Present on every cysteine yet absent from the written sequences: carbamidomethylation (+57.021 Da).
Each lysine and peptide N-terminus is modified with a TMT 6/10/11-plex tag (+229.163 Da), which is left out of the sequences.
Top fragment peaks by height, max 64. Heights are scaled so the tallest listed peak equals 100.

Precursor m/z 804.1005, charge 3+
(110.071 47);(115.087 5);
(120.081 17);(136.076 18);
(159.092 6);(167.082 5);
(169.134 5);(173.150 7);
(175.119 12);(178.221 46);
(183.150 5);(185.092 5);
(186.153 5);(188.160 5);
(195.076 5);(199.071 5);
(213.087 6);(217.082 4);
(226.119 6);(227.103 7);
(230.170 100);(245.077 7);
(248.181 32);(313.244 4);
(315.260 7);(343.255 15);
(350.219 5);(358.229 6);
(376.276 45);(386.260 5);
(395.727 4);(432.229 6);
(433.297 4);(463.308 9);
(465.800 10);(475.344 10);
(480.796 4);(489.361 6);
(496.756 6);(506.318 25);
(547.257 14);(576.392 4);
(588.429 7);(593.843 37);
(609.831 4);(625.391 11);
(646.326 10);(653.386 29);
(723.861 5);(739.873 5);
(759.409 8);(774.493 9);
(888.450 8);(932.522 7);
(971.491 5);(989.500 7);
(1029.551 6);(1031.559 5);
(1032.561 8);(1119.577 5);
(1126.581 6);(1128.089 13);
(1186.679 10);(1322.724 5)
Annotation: whole tag (230.170), y1 (376.276), Imm-Y (136.076), b3 (547.257), y2 (475.344), b4 (646.326), y6^2 (465.800), y5 (774.493), b5 (759.409), b6 (888.450), y14^2 (932.522), b7 (989.500), y3 (588.429), b2 (432.229), y9 (1322.724), b7-18 (971.491)
Proposed peptide: SDDVIETVYNDRGEIVK
P(correct): 99%
Modified residues: only the fixed ones; Molecular formula: C99[13C]8H174N24[15N]2O36; Share of listed intensity explained: 35%; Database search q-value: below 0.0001; Protein match: Rho guanine nucleotide exchange factor 10 (Arhgef10, Q8C033); Location: 620-636

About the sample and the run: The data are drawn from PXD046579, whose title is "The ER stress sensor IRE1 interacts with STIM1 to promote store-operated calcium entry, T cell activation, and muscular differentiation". Sample source (organism): Mus musculus. Phosphoproteomic comparison of IRE1 knockout mouse embryonic fibroblasts with knockout cells re-expressing HA-tagged IRE1, grown in 25 mM glucose medium. Biological replicates of both genotypes were TMT-labelled, pooled and analysed in a single multiplexed run after phosphopeptide enrichment. The protein sample was treated with trypsin for digestion. The instrument was Orbitrap Fusion Lumos, and the fragmentation method was HCD.